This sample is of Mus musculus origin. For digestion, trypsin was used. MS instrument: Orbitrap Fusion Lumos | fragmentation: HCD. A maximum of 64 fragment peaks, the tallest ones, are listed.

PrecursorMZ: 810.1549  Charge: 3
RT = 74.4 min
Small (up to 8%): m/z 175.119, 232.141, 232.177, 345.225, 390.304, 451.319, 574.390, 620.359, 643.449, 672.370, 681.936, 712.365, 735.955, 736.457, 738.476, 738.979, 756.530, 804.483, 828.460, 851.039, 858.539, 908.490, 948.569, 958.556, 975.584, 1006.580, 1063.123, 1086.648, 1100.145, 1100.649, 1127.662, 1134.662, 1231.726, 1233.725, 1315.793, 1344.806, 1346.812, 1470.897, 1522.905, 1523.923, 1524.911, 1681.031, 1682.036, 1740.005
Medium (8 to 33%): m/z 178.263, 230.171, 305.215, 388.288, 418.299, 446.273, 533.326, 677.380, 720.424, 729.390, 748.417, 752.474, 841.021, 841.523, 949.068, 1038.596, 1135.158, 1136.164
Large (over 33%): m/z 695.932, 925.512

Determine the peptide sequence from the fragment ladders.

Converting the precursor at m/z 810.1549 (3+) to neutral mass gives 2427.443 Da.

y series (read from the C-terminus; start 19.018, water plus a proton):
y1 175.119: +156.101 = R
y2 232.141: +57.022 = G
y3 345.225: +113.084 = L/I
y4 446.273: +101.048 = T
y6 672.370: +226.097 = tentatively E + P, order unknown
y7 729.390: +57.020 = G
y8 828.460: +99.070 = V
y9 925.512: +97.052 = P
y10 1038.596: +113.084 = L/I
y11 1470.897: +432.301 = K(+304.21)
y13 1681.031: +210.134 = tentatively L/I + P, order unknown
How far from the last y ion to MH+? 747.42 = a gap of unknown composition

b ladder from the N-terminus, baseline proton = 1.007:
b1 418.299: +417.292 = L/I with the terminal +304.21
b2 533.326: +115.027 = D
b3 620.359: +87.033 = S
b4 677.380: +57.021 = G
b5 748.417: +71.037 = A
b7 958.556: +210.139 = tentatively L/I + P, order unknown

What the steps support is [TMTpro]-LDSGA<210.139>K[TMTpro]LPVG<226.097>TLGR; they leave the rest open. I and L are not distinguished.

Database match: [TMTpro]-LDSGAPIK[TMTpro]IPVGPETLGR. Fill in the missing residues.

PI accounts for the 210.139 gap (calc. 210.137).
PE accounts for the 226.097 gap (calc. 226.095).
The whole peptide comes to 2427.435 Da, against 2427.443 measured.

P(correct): 99%
What each peak is:
  925.512 y9
  695.932 b8++
  748.417 b5
  752.474 b9++
  841.523 b11-H2O++
  533.326 b2
  729.390 y7
  1038.596 y10
  677.380 b4
  305.215 intact tag
  418.299 b1
  841.021 y13++
  949.068 y16++ isotope
  446.273 y4
  720.424 a5
  175.119 y1
  672.370 y6
  1682.036 y13 isotope
  736.457 y11++ isotope
  958.556 b7
  908.490 y9-NH3
  948.569 y16++
  643.449 internal PIK[TMTpro]
  735.955 y11++
  1681.031 y13
  828.460 y8
  390.304 a1
  1470.897 y11
  1127.662 b17++
  804.483 prec-NH3+++
  756.530 internal PIK[TMTpro]I
  620.359 b3
  712.365 y7-NH3
  232.141 y2
  345.225 y3